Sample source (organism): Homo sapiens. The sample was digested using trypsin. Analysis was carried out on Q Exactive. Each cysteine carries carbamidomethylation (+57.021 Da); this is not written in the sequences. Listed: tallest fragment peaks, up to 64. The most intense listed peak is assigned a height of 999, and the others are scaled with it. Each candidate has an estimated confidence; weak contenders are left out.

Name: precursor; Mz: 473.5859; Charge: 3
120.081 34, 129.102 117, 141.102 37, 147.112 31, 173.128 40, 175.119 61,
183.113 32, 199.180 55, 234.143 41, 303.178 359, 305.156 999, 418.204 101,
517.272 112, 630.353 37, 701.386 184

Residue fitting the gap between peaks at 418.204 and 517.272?
The gap is 99.068, which matches valine (V), residue mass 99.068.

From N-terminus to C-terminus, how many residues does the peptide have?
Number of residues: 12.

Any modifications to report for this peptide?
Yes. On the peptide: oxidation on M4 and a diglycine remnant of ubiquitin on K6.

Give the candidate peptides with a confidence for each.
ISAM(ox)GK(gg)ALVDQR
Confidence: secure, 99%
Also possible: none

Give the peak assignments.
173.128 -> a2; 175.119 -> y1; 183.113 -> b2-H2O; 303.178 -> y2; 418.204 -> y3; 517.272 -> y4; 630.353 -> y5; 701.386 -> y6

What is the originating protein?
Trafficking protein particle complex subunit 2-like protein (TRAPPC2L, Q9UL33), residues 43 to 54.

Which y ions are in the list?
y1, y2, y3, y4, y5 and y6.

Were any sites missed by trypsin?
No.